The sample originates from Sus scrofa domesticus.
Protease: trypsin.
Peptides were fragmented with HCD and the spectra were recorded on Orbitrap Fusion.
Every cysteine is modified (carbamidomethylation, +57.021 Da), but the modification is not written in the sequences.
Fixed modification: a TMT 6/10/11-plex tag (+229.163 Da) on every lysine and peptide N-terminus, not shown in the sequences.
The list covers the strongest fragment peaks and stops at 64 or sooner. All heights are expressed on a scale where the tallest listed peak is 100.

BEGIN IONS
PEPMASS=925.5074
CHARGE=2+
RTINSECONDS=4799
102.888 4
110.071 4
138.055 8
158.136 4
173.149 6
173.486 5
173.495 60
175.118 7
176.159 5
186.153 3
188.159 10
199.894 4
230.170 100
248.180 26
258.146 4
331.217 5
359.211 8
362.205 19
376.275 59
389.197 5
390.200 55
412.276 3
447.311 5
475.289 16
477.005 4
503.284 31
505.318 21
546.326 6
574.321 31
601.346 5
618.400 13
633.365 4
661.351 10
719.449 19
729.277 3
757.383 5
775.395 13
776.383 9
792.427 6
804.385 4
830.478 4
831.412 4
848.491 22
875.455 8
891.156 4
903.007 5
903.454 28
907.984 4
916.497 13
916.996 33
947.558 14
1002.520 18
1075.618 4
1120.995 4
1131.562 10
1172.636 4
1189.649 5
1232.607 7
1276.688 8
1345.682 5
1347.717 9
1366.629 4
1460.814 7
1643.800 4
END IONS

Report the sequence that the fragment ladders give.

A precursor at m/z 925.5074 with charge 2+ means a neutral mass of 1849.000 Da.

Starting from water plus a proton (19.018), the y series reads from the C-terminus:
y1 376.275: +357.257 = K(+229.16)
y2 505.318: +129.043 = E
y3 618.400: +113.082 = L/I
y4 719.449: +101.049 = T
y5 848.491: +129.042 = E
y6 947.558: +99.067 = V
y7 1075.618: +128.060 = Q
y8 1189.649: +114.031 = N
y9 1276.688: +87.039 = S
y10 1347.717: +71.029 = A
y11 1460.814: +113.097 = L/I
Delta mass, final y ion to intact peptide (MH+): 389.19 = C(+57.02) with the terminal +229.16

b series read N-terminus first; origin at a proton (1.007):
b1 390.200: +389.193 = C(+57.02) with the terminal +229.16
b2 503.284: +113.084 = L/I
b3 574.321: +71.037 = A
b4 661.351: +87.030 = S
b5 775.395: +114.044 = N
b6 903.454: +128.059 = Q
b7 1002.520: +99.066 = V
b8 1131.562: +129.042 = E
b9 1232.607: +101.045 = T
Remaining mass between the last b ion and MH+ - H2O: 599.39 = a stretch of undetermined residues

The match is the peptide CIASNQVETLEK. Its calculated mass is 1849.002 Da. The ladders do not distinguish L from I.

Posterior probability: 99%
Annotated peaks:
- whole tag, 230.170
- a1, 362.205
- y1, 376.275
- b1, 390.200
- a2, 475.289
- b2, 503.284
- y2, 505.318
- a3, 546.326
- b3, 574.321
- y3, 618.400
- b4, 661.351
- y4, 719.449
- b5-H2O, 757.383
- b5, 775.395
- y5-H2O, 830.478
- y5, 848.491
- a6, 875.455
- b6, 903.454
- prec-H2O++, 916.497
- prec-NH3++, 916.996
- y6, 947.558
- b7, 1002.520
- y7, 1075.618
- b8, 1131.562
- y8-NH3, 1172.636
- y8, 1189.649
- b9, 1232.607
- y9, 1276.688
- y10, 1347.717
- y11, 1460.814